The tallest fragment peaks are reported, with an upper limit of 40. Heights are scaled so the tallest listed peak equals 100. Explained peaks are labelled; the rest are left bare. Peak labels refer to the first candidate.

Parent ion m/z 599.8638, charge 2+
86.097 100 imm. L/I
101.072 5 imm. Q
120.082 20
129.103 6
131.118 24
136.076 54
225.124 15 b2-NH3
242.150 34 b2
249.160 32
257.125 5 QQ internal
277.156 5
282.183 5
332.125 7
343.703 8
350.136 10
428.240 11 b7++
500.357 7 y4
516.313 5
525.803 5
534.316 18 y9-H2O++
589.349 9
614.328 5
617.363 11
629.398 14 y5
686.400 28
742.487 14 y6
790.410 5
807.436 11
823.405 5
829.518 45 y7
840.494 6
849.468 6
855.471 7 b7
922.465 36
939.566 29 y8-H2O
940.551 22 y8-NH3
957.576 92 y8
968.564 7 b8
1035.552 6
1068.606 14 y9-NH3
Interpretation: IQQSIERLLV
Estimated confidence: firm
Runners-up: n/a
Elemental formula: C53H95N15O16; Calculated mass: 1197.7081 Da; Mass error: +4.1 ppm; Intensity explained: 59%; Backbone bonds with an ion: 7 of 9; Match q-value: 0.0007; Protein's organism: Homo sapiens; Residues whose order the peaks leave open: I1-Q2, L9-V10

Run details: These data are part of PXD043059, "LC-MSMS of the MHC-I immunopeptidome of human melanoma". Biological source: Homo sapiens. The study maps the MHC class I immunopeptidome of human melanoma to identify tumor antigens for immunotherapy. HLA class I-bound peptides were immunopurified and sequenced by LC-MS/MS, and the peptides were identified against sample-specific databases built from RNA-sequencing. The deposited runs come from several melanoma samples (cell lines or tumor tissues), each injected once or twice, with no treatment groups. Recorded for this sample: extract: MHC class I immunoprecipitated peptides. Digestion enzyme: none used. Instrument for these spectra: orbitrap.